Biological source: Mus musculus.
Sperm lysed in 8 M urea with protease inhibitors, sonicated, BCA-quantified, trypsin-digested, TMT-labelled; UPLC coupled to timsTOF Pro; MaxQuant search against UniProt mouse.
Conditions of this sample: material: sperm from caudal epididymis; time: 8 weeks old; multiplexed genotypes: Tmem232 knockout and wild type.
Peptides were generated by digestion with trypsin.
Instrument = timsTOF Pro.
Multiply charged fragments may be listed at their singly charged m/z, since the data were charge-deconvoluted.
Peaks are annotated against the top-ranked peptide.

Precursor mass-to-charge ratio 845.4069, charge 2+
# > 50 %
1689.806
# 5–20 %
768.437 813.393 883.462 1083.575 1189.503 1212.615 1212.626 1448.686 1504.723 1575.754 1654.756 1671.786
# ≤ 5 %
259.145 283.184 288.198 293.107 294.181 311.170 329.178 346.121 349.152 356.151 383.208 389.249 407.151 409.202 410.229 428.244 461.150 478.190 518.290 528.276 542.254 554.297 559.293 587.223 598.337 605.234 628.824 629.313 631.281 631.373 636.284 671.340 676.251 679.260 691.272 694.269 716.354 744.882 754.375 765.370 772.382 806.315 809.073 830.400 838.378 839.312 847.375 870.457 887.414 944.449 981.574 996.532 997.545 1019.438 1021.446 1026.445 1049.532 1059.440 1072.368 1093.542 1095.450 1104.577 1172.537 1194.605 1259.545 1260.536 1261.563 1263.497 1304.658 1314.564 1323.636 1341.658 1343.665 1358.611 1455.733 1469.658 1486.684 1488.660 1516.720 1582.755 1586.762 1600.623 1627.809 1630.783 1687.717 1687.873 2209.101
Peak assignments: precursor at 1689.81, y12 at 1504.72, y6 at 768.44, y7 at 883.46, y9 at 1083.58, y10 at 1212.63, y13 at 1575.75, y11 at 1341.66, y5 at 631.37, y4 at 518.29, b3 at 349.15, b4 at 478.19, b6-H2O at 676.25, y8 at 996.53, y3 at 389.25, y11-H2O at 1323.64, b6 at 694.27, int EES at 346.12, y2 at 288.20, b9 at 1059.44, y11++ at 671.34, b10 at 1172.54, y10-H2O at 1194.61
Peptide call: NAYEESLDHLETLR
Chance of being right: 99%
Modifications: none
Chemical formula: C72H112N20O27
Monoisotopic mass: 1688.8006 Da
Backbone bonds with an ion: 12 of 13
Source protein: Myosin-8 (Myh8, P13542)
Residues: 1489-1502
Organism: Mus musculus
Residues the ladder does not order: L13-R14